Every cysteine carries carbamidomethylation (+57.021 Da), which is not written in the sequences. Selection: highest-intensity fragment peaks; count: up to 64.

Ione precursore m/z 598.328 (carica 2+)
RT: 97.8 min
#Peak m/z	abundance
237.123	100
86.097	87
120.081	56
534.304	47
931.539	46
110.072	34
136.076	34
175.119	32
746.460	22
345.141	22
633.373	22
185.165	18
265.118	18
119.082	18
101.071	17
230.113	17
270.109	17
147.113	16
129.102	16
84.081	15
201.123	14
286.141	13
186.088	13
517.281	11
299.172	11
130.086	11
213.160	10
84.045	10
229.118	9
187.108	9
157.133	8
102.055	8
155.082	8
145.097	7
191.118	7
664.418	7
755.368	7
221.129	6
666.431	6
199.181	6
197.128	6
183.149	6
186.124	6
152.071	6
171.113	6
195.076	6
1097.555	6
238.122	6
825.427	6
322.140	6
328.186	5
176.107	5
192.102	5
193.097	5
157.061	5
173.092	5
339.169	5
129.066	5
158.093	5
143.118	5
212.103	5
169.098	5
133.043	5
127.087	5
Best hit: TYGQLVPYVR
Estimated confidence: 0.99
Modifications: none
Formula: C56H86N14O15
Calculated mass: 1194.6397 Da
Matched intensity: 53%
Bonds covered: 6 of 9
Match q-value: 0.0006
From protein: Fibronectin type-III domain-containing protein (let-805, Q9UB28)
Observed mass: 1194.641 Da
Residues whose order the peaks leave open: T1-Y2, P7-V9
Identified fragments: 84.045 immonium Q-NH3, 86.097 immonium L/I, 101.071 immonium Q, 136.076 immonium Y, 158.093 y1-NH3+, 175.119 y1+, 185.165 internal LV-CO, 186.088 internal GQ, 197.128 internal VP, 213.160 internal LV, 237.123 a2+, 265.118 b2+, 299.172 internal GQL, 322.140 b3+, 517.281 y4-NH3+, 534.304 y4+, 633.373 y5+, 746.460 y6+, 931.539 y8+

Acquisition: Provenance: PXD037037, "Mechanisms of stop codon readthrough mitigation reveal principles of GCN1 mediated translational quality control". Organisms in this study: Caenorhabditis elegans and Homo sapiens. The protein sample was treated with trypsin for digestion. How were the spectra acquired? On Q Exactive HF, using HCD.